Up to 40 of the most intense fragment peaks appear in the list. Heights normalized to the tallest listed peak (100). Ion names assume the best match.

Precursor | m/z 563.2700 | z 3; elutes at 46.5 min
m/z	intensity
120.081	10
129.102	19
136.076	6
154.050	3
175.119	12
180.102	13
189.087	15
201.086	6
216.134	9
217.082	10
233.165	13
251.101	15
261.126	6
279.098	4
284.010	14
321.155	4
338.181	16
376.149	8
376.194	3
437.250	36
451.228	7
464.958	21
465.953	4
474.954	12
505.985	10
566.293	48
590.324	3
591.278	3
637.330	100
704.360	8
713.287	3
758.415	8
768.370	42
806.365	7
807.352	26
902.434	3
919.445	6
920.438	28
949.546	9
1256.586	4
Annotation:
- y1, 175.119
- y2, 338.181
- y3, 437.250
- y4, 566.293
- y5, 637.330
- y6, 768.370
- y10, 1256.586
- b2, 217.082
- b7, 807.352
- b8, 920.438
- y2-NH3, 321.155
- a2, 189.087
- AE internal, 201.086
- SK internal, 216.134
- YD-CO internal, 251.101
- YD internal, 279.098
- PYD internal, 376.149
- imm(Y), 136.076
Putative peptide: SQ(deam)SKPYDIMAEVYR
Confidence in the match: near certain
Modifications: deamidation on Q2 | Calculated monoisotopic mass: 1686.7923 Da | Bonds covered: 9 of 13 | From protein: 5'-AMP-activated protein kinase catalytic subunit alpha-2 (PRKAA2, P54646) | Protein positions: 408-421 | Measured neutral mass: 1686.788 Da

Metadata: The sample was sourced from Homo sapiens. The enzyme used for digestion was trypsin. MS2 fragmentation method: HCD.